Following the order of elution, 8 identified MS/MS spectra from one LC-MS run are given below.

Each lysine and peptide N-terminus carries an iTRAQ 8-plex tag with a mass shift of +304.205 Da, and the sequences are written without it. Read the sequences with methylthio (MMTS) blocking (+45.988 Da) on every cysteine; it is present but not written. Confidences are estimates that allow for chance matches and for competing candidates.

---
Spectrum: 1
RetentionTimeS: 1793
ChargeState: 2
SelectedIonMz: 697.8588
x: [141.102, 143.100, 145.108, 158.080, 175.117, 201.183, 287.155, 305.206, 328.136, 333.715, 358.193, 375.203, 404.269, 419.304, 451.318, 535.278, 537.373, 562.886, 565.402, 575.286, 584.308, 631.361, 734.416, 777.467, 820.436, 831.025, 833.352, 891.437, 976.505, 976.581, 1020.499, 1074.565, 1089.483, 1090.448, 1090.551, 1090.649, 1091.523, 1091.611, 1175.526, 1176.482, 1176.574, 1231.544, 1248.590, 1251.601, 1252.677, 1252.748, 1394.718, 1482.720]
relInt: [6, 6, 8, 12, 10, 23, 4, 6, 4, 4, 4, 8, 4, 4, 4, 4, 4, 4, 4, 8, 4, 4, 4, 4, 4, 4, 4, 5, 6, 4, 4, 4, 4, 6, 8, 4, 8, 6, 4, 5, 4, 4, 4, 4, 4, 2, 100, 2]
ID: GSLEEAEAER
Match confidence: probable, 90%
Chemical formula: C50[13C]7H95N16[15N]O23; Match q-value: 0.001; Protein: Anillin (ANLN, Q9NQW6); Organism: Homo sapiens; Order not shown by the fragments: G1-L3, A6-E7, A8-E9
Fragment annotation: 175.12 [y1], 375.20 [y3], 575.29 [y5], 820.44 [b5], 833.35 [y7], 1020.50 [b7]

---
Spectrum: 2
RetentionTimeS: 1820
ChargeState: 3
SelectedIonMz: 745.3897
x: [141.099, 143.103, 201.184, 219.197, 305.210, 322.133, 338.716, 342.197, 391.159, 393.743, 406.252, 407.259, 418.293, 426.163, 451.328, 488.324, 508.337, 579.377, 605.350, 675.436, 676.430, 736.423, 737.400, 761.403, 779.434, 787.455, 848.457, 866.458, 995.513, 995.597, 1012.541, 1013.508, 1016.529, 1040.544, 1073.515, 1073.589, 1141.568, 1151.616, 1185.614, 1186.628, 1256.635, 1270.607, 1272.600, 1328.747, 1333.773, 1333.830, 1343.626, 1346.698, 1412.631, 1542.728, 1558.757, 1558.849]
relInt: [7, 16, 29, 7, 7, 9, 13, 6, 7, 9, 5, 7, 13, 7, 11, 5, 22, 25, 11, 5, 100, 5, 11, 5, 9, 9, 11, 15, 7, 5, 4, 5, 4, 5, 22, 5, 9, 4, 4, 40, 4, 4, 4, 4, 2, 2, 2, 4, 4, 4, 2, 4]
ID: TQASSSFQDSSQPAGK
Match confidence: secure, 99%
Chemical formula: C80[13C]14H152N26[15N]2O34; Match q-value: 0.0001; Protein: 28S rRNA (cytosine(4447)-C(5))-methyltransferase (NOP2, P46087); Organism: Homo sapiens; Order not shown by the fragments: Q2-A3, D9-S10, S11-Q12, G15-K16
Fragment annotation: 305.21 [intact tag], 338.72 [y4 2+], 391.16 [FQD internal], 406.25 [b1], 508.34 [y2], 579.38 [y3], 605.35 [b3], 676.43 [y4], 761.40 [b5-H2O], 779.43 [b5], 787.46 [y5-NH3], 848.46 [b6-H2O], 866.46 [b6], 995.51 [b7-H2O], 1013.51 [b7], 1141.57 [b8], 1343.63 [b10], 1412.63 [b11-H2O], 1558.76 [b12]

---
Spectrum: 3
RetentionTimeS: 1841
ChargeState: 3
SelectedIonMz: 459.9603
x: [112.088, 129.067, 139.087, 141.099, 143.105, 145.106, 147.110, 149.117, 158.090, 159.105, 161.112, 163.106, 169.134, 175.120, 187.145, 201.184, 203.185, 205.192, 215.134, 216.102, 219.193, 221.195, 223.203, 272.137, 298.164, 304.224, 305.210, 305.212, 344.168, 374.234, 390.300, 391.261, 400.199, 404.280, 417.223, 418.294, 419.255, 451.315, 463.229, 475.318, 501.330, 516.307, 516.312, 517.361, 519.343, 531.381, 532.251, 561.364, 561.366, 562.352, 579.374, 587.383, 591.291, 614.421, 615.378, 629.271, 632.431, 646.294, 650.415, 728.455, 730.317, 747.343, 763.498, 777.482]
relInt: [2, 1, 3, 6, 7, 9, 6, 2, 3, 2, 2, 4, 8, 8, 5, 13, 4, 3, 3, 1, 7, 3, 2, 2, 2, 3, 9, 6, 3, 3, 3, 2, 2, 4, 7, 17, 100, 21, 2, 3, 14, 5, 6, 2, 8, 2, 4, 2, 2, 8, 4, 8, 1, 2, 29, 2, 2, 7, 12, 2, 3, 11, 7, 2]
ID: NPVIAQK
Match confidence: secure, 99%
Chemical formula: C48[13C]14H108N16[15N]2O16; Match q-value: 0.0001; Protein: Stress-induced-phosphoprotein 1 (STIP1, P31948); Organism: Homo sapiens; Order not shown by the fragments: none
Fragment annotation: 305.21 [intact tag], 391.26 [a1], 419.26 [b1], 451.32 [y1], 516.31 [b2], 561.36 [y2-H2O], 562.35 [y2-NH3], 579.37 [y2], 587.38 [a3], 615.38 [b3], 650.42 [y3], 728.46 [b4], 763.50 [y4]

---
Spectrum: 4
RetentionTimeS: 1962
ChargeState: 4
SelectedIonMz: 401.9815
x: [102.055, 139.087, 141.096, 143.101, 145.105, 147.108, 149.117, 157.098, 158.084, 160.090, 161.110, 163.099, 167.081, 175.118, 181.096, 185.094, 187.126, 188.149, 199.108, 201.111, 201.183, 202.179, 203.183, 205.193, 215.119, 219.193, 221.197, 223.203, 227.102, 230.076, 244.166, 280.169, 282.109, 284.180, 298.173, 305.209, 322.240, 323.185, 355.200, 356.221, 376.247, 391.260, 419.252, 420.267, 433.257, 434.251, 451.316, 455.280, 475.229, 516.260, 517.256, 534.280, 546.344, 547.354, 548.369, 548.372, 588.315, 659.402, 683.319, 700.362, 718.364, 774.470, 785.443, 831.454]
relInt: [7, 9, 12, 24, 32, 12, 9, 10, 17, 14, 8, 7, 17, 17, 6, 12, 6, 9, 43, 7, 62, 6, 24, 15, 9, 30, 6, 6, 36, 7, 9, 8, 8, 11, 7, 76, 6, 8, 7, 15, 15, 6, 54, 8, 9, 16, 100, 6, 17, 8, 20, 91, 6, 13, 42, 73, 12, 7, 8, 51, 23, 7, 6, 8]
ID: NDPSLPEPK
Match confidence: secure, 99%
Chemical formula: C57[13C]14H117N17[15N]2O22; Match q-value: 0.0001; Protein: Asparagine--tRNA ligase, cytoplasmic (NARS1, O43776); Organism: Homo sapiens; Order not shown by the fragments: P3-S4, P6-E7
Fragment annotation: 102.06 [imm(E)], 298.17 [PSL internal], 305.21 [intact tag], 391.26 [a1], 419.25 [b1], 451.32 [y1], 517.26 [b2-NH3], 534.28 [b2], 548.37 [y2], 659.40 [y3-H2O], 700.36 [b4-H2O], 718.36 [b4], 774.47 [y4], 831.45 [b5]

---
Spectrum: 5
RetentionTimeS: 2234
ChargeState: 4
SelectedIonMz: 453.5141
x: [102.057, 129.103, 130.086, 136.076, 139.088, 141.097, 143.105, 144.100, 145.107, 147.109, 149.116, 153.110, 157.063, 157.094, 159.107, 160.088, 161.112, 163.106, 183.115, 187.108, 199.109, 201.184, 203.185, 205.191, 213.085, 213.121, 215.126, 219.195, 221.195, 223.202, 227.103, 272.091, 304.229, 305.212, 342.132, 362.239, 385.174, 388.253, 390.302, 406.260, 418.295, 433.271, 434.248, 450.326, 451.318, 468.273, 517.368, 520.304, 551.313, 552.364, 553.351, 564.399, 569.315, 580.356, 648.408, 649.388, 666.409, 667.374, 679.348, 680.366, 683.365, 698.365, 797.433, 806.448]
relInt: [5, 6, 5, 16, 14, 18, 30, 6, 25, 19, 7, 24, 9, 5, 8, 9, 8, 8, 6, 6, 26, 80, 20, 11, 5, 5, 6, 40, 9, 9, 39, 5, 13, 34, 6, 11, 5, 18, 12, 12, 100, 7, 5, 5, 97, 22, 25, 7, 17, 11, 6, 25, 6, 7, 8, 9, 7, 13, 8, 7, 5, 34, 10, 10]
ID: LVSSDPEINTK
Match confidence: secure, 99%
Chemical formula: C65[13C]14H135N19[15N]2O26; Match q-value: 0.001; Protein: Nuclear migration protein nudC (NUDC, Q9Y266); Organism: Homo sapiens; Order not shown by the fragments: S3-D5, P6-I8
Fragment annotation: 305.21 [intact tag], 342.13 [DPE internal], 390.30 [a1], 418.30 [b1], 451.32 [y1], 517.37 [b2], 552.36 [y2], 649.39 [y3-NH3], 666.41 [y3], 806.45 [b5]

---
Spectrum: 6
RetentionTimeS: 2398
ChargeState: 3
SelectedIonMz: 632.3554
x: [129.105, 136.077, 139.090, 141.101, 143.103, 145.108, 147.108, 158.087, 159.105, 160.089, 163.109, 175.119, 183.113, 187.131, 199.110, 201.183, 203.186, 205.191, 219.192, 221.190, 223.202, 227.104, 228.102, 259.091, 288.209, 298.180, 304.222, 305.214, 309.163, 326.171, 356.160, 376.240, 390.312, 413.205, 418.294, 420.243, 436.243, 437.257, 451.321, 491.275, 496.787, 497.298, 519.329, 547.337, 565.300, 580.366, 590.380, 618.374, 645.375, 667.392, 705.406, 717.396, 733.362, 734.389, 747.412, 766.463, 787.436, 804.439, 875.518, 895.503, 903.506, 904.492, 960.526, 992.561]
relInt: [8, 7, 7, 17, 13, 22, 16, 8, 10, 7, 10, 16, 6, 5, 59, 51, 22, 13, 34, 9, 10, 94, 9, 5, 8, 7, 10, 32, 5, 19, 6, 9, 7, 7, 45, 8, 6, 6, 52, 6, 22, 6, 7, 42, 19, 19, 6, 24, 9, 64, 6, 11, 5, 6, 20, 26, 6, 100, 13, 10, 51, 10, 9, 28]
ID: LEAEGVPEVSEK
Match confidence: secure, 99%
Chemical formula: C69[13C]14H139N19[15N]2O28; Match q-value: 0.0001; Protein: Glutaredoxin-3 (GLRX3, O76003); Organism: Homo sapiens; Order not shown by the fragments: none
Fragment annotation: 199.11 [PE-CO internal], 227.10 [PE internal], 305.21 [intact tag], 326.17 [VPE internal], 413.21 [PEVS internal], 418.29 [b1], 451.32 [y1], 496.79 [y6 2+], 547.34 [b2], 580.37 [y2], 590.38 [a3], 618.37 [b3], 667.39 [y3], 747.41 [b4], 766.46 [y4], 804.44 [b5], 875.52 [a6], 895.50 [y5], 903.51 [b6], 992.56 [y6]

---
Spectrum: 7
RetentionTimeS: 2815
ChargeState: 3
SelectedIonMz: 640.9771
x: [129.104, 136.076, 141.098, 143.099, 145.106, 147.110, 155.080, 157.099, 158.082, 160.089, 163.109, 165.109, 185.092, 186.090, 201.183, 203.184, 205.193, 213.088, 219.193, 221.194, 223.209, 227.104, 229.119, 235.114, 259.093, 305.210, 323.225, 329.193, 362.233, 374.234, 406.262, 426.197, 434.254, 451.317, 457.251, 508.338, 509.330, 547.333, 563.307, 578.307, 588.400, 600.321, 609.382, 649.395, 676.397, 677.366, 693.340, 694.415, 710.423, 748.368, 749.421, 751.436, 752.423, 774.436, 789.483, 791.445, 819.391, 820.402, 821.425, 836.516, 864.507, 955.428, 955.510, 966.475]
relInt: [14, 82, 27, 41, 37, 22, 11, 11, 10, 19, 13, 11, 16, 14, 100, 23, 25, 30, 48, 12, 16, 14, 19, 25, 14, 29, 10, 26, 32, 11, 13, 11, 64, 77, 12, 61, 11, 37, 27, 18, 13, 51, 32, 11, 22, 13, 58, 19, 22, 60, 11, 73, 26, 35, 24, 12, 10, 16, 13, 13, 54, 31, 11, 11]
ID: GTDDFDFAGSFQGPR
Match confidence: probable, 90%
Chemical formula: C78[13C]7H121N22[15N]O28; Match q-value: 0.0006; Protein: CCAAT/enhancer-binding protein zeta (CEBPZ, Q03701); Organism: Homo sapiens; Order not shown by the fragments: T2-D3, F5-D6, F7-A8, G9-F11, G13-R15
Fragment annotation: 305.21 [intact tag], 329.19 [y3], 362.23 [b1], 457.25 [y4], 578.31 [b3], 693.34 [b4], 748.37 [y7], 955.43 [b6], 966.48 [y9]

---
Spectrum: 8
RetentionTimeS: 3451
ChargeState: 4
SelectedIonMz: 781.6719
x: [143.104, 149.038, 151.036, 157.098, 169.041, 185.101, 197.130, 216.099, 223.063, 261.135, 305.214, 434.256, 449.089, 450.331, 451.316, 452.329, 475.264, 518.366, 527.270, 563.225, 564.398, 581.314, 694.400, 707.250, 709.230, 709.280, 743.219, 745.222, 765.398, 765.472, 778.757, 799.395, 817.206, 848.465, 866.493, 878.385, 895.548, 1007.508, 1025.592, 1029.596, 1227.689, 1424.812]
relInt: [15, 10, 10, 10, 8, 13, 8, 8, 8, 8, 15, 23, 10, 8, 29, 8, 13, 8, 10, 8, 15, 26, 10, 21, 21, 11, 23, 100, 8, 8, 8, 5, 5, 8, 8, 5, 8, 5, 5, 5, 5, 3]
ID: EFIATTPSITTETISTTMENSLK
Match confidence: probable, 90%
Chemical formula: C122[13C]14H227N31[15N]2O47S; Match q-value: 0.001; Protein: Band 4.1-like protein 1 (EPB41L1, Q9H4G0); Organism: Homo sapiens; Order not shown by the fragments: A4-T5, T6-E19, N20-S21
Fragment annotation: 434.26 [b1], 451.32 [y1], 564.40 [y2], 581.31 [b2], 694.40 [b3], 765.47 [y4], 848.47 [b5-H2O], 866.49 [b5]

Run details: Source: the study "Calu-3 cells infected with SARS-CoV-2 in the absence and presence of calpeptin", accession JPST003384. Material from Homo sapiens was analysed. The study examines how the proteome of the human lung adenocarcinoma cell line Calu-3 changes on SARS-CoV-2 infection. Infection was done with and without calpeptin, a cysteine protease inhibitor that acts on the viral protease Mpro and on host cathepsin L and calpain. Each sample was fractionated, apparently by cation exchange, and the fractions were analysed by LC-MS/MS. Sample details: strain: Calu-3; material: cells. The digest was prepared with trypsin. Acquisition instrument: TripleTOF 5600.